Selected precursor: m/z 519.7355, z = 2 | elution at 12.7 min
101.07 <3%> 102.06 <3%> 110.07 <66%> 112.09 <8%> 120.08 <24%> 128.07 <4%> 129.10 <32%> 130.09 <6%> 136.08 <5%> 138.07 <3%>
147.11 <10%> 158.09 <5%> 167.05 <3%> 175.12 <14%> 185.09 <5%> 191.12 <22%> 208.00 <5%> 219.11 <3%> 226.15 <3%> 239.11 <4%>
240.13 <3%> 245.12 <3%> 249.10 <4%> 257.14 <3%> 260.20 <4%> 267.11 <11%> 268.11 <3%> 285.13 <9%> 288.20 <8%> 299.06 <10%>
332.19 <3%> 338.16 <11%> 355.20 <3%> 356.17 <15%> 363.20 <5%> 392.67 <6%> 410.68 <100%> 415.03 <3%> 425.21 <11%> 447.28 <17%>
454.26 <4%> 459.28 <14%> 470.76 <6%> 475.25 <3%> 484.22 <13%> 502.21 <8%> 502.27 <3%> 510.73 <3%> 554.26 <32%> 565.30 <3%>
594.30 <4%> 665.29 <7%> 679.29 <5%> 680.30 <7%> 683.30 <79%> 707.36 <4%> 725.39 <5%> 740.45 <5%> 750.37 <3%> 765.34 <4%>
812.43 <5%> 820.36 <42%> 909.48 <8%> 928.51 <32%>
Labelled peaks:
immonium E: 102.06
immonium H: 110.07
immonium R-NH3: 112.09
immonium F: 120.08
immonium Y: 136.08
y1-NH3: 158.09
y1: 175.12
a2: 191.12
b2: 219.11
internal HE-CO: 239.11
y2-NH3: 245.12
internal HE-H2O: 249.10
internal FH-CO: 257.14
internal HE: 267.11
internal FH: 285.13
b3-H2O: 338.16
b3: 356.17
y6²⁺: 410.68
y3: 425.21
y7²⁺: 484.22
prec-H2O²⁺: 510.73
y4: 554.26
y5-H2O: 665.29
y5: 683.30
y6: 820.36
Leading candidate: AFHEEYSR [99%]
Mods: none
Molecular formula: C46H63N13O15
Calculated mass: 1037.4567 Da
Intensity explained: 65%
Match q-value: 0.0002
Protein match: Ubiquitin carboxyl-terminal hydrolase 28 (USP28, Q96RU2)
Residues: 801-808
Species: Homo sapiens

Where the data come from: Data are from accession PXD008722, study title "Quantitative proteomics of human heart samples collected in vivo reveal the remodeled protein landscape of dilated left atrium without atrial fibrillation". Species: Homo sapiens. Conditions of this sample: material: right atrium biopsy; clinical group: mitral valve regurgitation; fraction: 4. For digestion, trypsin was used. Instrument: Q Exactive; fragmentation: HCD.